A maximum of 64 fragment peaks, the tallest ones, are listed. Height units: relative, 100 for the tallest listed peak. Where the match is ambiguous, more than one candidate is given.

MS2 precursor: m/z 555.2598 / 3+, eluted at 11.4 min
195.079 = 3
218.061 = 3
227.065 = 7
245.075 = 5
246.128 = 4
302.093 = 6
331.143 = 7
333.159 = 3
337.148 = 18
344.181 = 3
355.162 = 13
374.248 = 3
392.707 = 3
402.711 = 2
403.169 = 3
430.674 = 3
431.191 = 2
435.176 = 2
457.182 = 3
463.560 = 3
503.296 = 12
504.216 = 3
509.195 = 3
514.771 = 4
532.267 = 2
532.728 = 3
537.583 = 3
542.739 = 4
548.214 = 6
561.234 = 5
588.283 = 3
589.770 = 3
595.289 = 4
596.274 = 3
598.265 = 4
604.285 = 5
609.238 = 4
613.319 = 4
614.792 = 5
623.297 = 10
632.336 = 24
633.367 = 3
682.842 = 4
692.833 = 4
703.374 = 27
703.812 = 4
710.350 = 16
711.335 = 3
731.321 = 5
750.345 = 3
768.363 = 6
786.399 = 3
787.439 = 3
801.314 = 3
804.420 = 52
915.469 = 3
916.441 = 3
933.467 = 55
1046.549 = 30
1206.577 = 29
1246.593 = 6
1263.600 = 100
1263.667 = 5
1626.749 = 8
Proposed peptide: EDGVGC(+57.02)LETAEEAKR
How sure: 99%
Modifications: carbamidomethylation on C6
Precursor mass error: +3.4 ppm
Bonds covered: 11 of 14
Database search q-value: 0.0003
Protein: Myosin-9 (Myh9, Q8VDD5)
Species: Mus musculus
Measured neutral mass: 1662.758 Da
Peptide ends: one end was not made by the enzyme
Residues whose order the peaks leave open: E1-D2, A13-R15
Labelled peaks:
y11: 1263.600
y8: 933.467
y7: 804.420
y9: 1046.549
y10: 1206.577
y6: 703.374
y5: 632.336
y13 2+: 710.350
y4: 503.296
y11-H2O 2+: 623.297
int GC(+57.02)L: 331.143
b2-H2O: 227.065
b3: 302.093
b2: 245.075
y9-H2O 2+: 514.771
int GC(+57.02): 218.061
int C(+57.02)LET: 504.216
int LET: 344.181
y8-NH3: 916.441
y3: 374.248
y7 2+: 402.711

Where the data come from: The biological source of the sample is Mus musculus. Sample conditions: material: bone marrow myeloma cells; treatment: immunoprecipitation with anti-YBX1 antibody; extract: YBX1 immunoprecipitate, in-gel trypsin digest. Peptides were produced with trypsin as the protease. Instrument used: Q Exactive HF. Fragmentation used: CID.